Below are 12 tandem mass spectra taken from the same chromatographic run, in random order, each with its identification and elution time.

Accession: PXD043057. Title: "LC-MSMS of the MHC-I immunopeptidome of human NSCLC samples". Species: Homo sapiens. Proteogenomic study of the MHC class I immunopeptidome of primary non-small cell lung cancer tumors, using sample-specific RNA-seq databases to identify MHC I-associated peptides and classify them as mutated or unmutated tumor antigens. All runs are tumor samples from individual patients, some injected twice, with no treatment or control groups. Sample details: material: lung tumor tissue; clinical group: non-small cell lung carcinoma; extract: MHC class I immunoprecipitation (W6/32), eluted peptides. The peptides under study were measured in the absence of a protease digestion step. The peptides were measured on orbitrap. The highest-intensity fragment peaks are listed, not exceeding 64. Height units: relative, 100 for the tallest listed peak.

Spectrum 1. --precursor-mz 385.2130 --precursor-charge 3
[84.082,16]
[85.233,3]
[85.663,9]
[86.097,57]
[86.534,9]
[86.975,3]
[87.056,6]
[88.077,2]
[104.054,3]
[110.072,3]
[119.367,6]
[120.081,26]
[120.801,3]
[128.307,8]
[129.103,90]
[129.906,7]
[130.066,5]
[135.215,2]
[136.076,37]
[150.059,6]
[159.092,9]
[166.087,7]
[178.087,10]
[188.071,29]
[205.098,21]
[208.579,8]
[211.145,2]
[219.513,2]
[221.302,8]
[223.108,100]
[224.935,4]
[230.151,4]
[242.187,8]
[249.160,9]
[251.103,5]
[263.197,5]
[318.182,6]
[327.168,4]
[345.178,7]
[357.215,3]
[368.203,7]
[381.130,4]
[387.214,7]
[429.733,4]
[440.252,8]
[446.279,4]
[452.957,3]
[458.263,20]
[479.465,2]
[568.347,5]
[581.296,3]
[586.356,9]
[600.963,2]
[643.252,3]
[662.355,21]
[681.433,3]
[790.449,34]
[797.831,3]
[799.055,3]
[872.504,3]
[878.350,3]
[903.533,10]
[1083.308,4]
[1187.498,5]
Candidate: SYLKDTKLW - 99%
Fragment annotation:
- y1, 205.098
- y2, 318.182
- y3, 446.279
- y5, 662.355
- y6, 790.449
- y7, 903.533
- b2, 251.103
- y6-NH3++, 387.214
- a2, 223.108
- int(TK), 230.151
- int(LK), 242.187
- int(KDT-H2O), 327.168
- int(KDT), 345.178
- int(LKD), 357.215
- int(LKDT), 458.263
- immonium K-NH3, 84.082
- immonium L/I, 86.097
- immonium Y, 136.076
- immonium W, 159.092
RT (min): 71.5

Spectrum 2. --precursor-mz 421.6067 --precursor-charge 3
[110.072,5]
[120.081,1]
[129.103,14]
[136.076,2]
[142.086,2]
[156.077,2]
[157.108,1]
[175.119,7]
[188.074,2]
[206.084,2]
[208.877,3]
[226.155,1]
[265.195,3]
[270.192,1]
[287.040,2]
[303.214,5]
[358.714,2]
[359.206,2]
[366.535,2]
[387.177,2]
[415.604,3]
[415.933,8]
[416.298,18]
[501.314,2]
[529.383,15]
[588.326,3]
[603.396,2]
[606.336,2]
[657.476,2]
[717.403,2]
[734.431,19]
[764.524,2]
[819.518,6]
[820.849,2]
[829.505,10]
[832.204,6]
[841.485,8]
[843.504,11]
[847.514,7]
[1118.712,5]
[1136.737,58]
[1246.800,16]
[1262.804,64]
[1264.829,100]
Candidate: KRYGTKIIKR - 99%
Fragment annotation:
- y1, 175.119
- y2, 303.214
- y3, 416.298
- y4, 529.383
- y4++, 265.195
- y5, 657.476
- b5, 606.336
- b6, 734.431
- b7, 847.514
- y1-H2O, 157.108
- b5-H2O, 588.326
- b6-NH3, 717.403
- b6-H2O++, 358.714
- b6-NH3++, 359.206
- b7-H2O, 829.505
- a7, 819.518
- prec-H2O+++, 415.604
- prec-NH3+++, 415.933
- prec, 1262.804
- immonium Y, 136.076
RT (min): 13.1

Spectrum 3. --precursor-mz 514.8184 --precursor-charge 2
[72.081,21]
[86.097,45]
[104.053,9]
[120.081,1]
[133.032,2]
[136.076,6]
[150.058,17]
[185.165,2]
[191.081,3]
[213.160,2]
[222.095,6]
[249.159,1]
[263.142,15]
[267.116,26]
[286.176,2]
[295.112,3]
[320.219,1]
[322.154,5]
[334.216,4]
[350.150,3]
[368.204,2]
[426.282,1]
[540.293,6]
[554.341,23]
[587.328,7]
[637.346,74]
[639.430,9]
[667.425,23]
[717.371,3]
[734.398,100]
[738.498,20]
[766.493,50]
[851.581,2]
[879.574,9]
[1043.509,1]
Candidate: GRVIQIVLM - 98%
Fragment annotation:
- y1, 150.058
- y2, 263.142
- b4, 426.282
- b5, 554.341
- b6, 667.425
- b6++, 334.216
- b7, 766.493
- b8, 879.574
- a6, 639.430
- a7, 738.498
- a8, 851.581
- int(VI-CO), 185.165
- int(VI), 213.160
- immonium V, 72.081
- immonium L/I, 86.097
- immonium M, 104.053
RT (min): 90.9

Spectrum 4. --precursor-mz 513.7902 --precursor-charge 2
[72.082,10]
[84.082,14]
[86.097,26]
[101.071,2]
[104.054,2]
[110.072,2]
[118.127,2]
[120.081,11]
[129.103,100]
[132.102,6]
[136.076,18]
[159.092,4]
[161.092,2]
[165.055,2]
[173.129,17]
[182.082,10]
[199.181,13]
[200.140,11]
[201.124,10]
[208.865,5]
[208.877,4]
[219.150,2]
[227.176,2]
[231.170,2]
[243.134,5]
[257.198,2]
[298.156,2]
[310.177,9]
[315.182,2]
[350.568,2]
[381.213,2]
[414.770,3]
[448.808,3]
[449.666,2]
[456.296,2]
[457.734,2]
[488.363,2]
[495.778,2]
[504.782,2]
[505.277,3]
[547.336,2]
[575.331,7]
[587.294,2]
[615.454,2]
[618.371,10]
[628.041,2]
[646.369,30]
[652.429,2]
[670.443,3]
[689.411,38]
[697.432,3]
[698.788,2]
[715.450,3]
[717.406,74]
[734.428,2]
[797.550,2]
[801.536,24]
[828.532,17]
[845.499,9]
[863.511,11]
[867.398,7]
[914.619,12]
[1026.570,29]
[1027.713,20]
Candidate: TRFGIAAKY - 99%
Fragment annotation:
- y1, 182.082
- y2, 310.177
- y3, 381.213
- b5, 575.331
- b6, 646.369
- b7, 717.406
- b8, 845.499
- a5, 547.336
- a6, 618.371
- a7, 689.411
- prec-H2O++, 504.782
- prec-NH3++, 505.277
- prec, 1026.570
- immonium K-NH3, 84.082
- immonium L/I, 86.097
- immonium F, 120.081
- immonium Y, 136.076
RT (min): 51.6

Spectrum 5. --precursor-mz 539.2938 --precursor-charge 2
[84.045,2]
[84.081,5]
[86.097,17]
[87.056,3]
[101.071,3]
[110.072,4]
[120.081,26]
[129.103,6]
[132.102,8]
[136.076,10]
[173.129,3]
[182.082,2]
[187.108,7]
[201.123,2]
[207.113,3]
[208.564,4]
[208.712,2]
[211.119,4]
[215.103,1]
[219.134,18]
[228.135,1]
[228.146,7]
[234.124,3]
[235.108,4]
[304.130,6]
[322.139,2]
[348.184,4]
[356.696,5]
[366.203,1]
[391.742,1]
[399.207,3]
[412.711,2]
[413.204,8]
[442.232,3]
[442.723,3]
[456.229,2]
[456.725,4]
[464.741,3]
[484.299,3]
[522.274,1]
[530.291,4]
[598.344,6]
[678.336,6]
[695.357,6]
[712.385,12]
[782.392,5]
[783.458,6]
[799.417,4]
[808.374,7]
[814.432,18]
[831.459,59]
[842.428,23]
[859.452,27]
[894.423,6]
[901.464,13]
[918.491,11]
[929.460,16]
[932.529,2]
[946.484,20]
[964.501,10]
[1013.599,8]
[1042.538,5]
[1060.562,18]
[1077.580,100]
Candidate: ARKQNNFSL - 99%
Fragment annotation:
- y1, 132.102
- y2, 219.134
- y3, 366.203
- b2, 228.146
- b4, 484.299
- b5, 598.344
- b6, 712.385
- b6++, 356.696
- b7, 859.452
- b8, 946.484
- y2-H2O, 201.123
- b2-NH3, 211.119
- b6-NH3, 695.357
- b6-NH3++, 348.184
- b7-NH3, 842.428
- b8-NH3, 929.460
- b8-H2O++, 464.741
- a7, 831.459
- a8, 918.491
- prec-H2O++, 530.291
- prec, 1077.580
- immonium Q-NH3, 84.045
- immonium K-NH3, 84.081
- immonium L/I, 86.097
- immonium N, 87.056
- immonium Q, 101.071
- immonium F, 120.081
RT (min): 47.6

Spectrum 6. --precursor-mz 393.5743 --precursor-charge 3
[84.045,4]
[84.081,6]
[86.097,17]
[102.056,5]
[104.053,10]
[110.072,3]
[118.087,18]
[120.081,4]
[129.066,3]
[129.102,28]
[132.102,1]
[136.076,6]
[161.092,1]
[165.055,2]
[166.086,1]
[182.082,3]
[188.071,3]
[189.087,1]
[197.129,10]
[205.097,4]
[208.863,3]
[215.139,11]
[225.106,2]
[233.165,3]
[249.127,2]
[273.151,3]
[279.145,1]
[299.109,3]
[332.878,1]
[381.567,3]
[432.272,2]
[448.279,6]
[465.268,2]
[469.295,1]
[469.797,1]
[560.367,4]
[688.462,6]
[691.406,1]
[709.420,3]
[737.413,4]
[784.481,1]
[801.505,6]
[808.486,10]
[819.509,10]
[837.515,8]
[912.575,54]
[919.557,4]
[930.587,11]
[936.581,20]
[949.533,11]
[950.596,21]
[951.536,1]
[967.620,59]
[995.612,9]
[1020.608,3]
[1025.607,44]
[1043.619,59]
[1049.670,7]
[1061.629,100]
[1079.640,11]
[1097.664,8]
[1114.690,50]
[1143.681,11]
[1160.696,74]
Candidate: EIKKRFKMV - 99%
Fragment annotation:
- y1, 118.087
- y2, 249.127
- y6, 808.486
- y7, 936.581
- y8, 1049.670
- b7, 930.587
- b8, 1061.629
- y7-NH3, 919.557
- b6-H2O, 784.481
- b7-H2O, 912.575
- b8-H2O, 1043.619
- a1, 102.056
- a2, 215.139
- int(KRF), 432.272
- int(KKRF), 560.367
- immonium E-H2O, 84.045
- immonium K-NH3, 84.081
- immonium L/I, 86.097
- immonium M, 104.053
- immonium F, 120.081
RT (min): 33.2

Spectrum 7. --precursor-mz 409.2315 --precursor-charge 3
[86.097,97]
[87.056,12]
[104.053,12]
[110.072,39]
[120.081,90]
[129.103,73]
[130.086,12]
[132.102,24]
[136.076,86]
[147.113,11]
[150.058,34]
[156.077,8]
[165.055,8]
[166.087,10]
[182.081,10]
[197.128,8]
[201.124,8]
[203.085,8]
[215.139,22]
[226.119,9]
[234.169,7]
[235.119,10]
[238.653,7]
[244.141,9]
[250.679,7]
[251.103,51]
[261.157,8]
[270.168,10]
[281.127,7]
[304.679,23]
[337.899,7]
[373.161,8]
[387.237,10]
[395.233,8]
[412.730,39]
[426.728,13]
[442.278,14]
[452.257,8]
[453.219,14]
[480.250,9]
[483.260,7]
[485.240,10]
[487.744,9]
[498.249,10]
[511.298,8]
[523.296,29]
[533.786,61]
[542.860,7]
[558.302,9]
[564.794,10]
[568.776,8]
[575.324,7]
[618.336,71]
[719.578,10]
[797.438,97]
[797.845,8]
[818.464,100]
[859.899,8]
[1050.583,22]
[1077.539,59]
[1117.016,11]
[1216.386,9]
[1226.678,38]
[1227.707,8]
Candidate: SRIFNPHLNK - 99%
Fragment annotation:
- y1, 147.113
- y2, 261.157
- y4, 511.298
- y5++, 304.679
- b2, 244.141
- b5, 618.336
- b7++, 426.728
- y1-H2O, 129.103
- y1-NH3, 130.086
- immonium L/I, 86.097
- immonium N, 87.056
- immonium H, 110.072
- immonium F, 120.081
RT (min): 39.1

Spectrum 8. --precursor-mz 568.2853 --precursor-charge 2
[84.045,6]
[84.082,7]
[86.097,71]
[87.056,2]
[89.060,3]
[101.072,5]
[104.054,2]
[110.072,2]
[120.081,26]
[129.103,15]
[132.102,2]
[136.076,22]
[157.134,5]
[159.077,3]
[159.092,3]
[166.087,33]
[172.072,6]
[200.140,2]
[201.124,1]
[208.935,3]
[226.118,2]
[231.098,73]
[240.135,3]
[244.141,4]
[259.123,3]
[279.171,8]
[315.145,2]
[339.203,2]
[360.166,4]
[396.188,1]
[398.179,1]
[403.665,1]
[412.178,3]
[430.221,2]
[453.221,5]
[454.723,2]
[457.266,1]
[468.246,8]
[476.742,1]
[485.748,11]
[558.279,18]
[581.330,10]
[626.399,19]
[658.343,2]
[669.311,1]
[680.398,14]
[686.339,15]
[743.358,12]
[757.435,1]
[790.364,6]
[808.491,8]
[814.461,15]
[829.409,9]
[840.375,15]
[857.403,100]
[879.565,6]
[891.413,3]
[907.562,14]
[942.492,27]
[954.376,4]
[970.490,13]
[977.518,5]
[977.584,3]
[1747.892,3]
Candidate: SRWQQGNIF - 99%
Fragment annotation:
- y1, 166.087
- y2, 279.171
- b2, 244.141
- b3, 430.221
- b4, 558.279
- b5, 686.339
- b6, 743.358
- b7, 857.403
- b8, 970.490
- b8++, 485.748
- b5-NH3, 669.311
- b7-NH3, 840.375
- b8-H2O++, 476.742
- a5, 658.343
- a7, 829.409
- a8, 942.492
- int(GN), 172.072
- int(WQ), 315.145
- immonium Q-NH3, 84.045
- immonium L/I, 86.097
- immonium N, 87.056
- immonium Q, 101.072
- immonium F, 120.081
- immonium W, 159.092
RT (min): 72.5

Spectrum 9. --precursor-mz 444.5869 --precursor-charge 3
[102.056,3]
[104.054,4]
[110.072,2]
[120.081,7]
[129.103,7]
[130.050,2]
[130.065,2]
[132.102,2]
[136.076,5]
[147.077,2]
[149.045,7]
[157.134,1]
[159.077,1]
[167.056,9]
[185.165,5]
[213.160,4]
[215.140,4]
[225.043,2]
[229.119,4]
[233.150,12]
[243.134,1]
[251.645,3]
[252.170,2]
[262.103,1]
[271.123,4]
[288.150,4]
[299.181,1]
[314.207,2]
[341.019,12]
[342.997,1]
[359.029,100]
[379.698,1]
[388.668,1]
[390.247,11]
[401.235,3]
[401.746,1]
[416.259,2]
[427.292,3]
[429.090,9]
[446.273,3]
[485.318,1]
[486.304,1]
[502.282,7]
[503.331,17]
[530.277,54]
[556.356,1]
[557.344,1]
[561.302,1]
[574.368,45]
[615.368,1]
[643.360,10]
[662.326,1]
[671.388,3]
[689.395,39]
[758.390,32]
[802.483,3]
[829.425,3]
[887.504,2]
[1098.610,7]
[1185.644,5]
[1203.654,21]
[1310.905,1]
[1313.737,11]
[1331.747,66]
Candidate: MRLELDALRSK - 99%
Fragment annotation:
- y3, 390.247
- y4, 503.331
- y4++, 252.170
- y5, 574.368
- y6, 689.395
- y7, 802.483
- y7++, 401.746
- b2, 288.150
- b3, 401.235
- b4, 530.277
- b5, 643.360
- b6, 758.390
- b6++, 379.698
- b7, 829.425
- b9, 1098.610
- b10, 1185.644
- y1-H2O, 129.103
- y4-H2O, 485.318
- y4-NH3, 486.304
- y5-H2O, 556.356
- y5-NH3, 557.344
- y6-H2O, 671.388
- b2-NH3, 271.123
- a4, 502.282
- a5, 615.368
- prec, 1331.747
- int(LE-CO), 215.140
- int(LD), 229.119
- int(LE), 243.134
- immonium E, 102.056
- immonium M, 104.054
RT (min): 64.8

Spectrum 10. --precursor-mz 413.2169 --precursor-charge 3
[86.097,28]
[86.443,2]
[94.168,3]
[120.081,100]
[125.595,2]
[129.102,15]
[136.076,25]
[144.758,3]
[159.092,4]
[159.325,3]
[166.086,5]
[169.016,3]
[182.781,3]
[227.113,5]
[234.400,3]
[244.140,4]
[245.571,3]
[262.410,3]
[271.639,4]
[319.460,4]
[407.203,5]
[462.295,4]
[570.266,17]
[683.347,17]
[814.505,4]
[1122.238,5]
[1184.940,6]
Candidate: SRYYLKFNF - 99%
Fragment annotation:
- y1, 166.086
- b2, 244.140
- b3, 407.203
- b4, 570.266
- b5, 683.347
- b2-NH3, 227.113
- immonium L/I, 86.097
- immonium F, 120.081
- immonium Y, 136.076
RT (min): 87.7

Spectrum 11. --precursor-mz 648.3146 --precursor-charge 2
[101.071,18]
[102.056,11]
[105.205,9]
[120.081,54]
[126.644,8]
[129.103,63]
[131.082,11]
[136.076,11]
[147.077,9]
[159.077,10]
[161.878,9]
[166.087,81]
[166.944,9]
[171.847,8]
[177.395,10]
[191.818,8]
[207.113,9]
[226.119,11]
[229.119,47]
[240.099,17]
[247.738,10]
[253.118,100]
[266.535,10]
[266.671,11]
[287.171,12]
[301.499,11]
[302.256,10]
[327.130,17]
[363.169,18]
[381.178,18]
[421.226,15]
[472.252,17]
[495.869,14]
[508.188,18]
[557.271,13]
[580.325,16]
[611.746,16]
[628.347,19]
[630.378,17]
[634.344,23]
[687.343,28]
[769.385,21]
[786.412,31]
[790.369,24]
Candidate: SAKNATNVEQSF - 99%
Fragment annotation:
- y1, 166.087
- y2, 253.118
- y3, 381.178
- b2, 159.077
- b3, 287.171
- b5, 472.252
- b7, 687.343
- b8, 786.412
- y3-H2O, 363.169
- b8-NH3, 769.385
- a2, 131.082
- int(VE), 229.119
- immonium Q, 101.071
- immonium E, 102.056
- immonium F, 120.081
RT (min): 45.6

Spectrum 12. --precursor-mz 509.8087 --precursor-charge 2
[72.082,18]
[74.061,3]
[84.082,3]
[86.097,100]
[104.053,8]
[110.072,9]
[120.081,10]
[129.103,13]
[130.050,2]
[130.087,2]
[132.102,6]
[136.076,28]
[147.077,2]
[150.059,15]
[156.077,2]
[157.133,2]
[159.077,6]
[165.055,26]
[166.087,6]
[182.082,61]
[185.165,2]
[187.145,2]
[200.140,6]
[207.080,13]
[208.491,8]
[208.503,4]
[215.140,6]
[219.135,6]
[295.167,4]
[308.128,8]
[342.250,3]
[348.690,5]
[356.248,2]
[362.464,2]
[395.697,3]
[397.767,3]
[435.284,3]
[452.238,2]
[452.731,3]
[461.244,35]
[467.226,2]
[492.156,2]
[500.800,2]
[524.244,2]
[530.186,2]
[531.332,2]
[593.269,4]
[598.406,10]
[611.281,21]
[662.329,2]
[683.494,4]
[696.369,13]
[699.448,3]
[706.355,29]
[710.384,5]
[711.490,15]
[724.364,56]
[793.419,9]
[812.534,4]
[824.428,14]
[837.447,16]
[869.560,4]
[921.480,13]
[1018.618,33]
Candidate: KRTVLLTGM - 99%
Fragment annotation:
- y1, 150.059
- y2, 207.080
- y3, 308.128
- b5, 598.406
- b6, 711.490
- b6++, 356.248
- b7, 812.534
- b8, 869.560
- b8++, 435.284
- b7-H2O++, 397.767
- a6, 683.494
- prec-H2O++, 500.800
- immonium V, 72.082
- immonium T, 74.061
- immonium K-NH3, 84.082
- immonium L/I, 86.097
- immonium M, 104.053
Probable co-eluting peptide: ITDHGSLIY/2 at m/z 509.76, with y1 182.082, b2 215.140, y2 295.167, b4 467.226, b6 611.281, b7 724.364, b8 837.447
RT (min): 58.2